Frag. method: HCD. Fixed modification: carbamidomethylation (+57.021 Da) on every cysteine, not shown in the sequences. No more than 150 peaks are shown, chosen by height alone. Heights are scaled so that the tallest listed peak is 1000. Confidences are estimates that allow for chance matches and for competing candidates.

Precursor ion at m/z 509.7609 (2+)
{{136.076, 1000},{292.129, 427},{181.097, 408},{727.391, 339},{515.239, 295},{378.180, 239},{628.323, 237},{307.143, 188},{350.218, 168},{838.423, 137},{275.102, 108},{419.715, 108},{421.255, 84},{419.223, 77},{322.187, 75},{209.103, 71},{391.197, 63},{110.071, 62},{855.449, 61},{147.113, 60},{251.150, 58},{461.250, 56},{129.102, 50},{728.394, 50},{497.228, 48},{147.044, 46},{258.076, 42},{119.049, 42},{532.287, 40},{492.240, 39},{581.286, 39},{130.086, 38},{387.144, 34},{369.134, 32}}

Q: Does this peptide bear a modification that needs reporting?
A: The answer is no.

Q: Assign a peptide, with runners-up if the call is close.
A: YQVLHACK
How sure: 0.99

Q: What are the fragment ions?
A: 136.076: imm Y | 292.129: b2 | 727.391: y6 | 515.239: y4 | 378.180: y3 | 628.323: y5 | 307.143: y2 | 350.218: int. VLH | 838.423: y7-NH3 | 275.102: b2-NH3 | 419.715: y7-NH3(2+) | 421.255: int. VLHA | 322.187: int. LHA | 209.103: int. HA | 391.197: b3 | 110.071: imm H | 855.449: y7 | 147.113: y1 | 251.150: int. LH | 129.102: y1-H2O | 728.394: y6 iso1 | 497.228: y4-H2O | 130.086: y1-NH3 | 369.134: int. HAC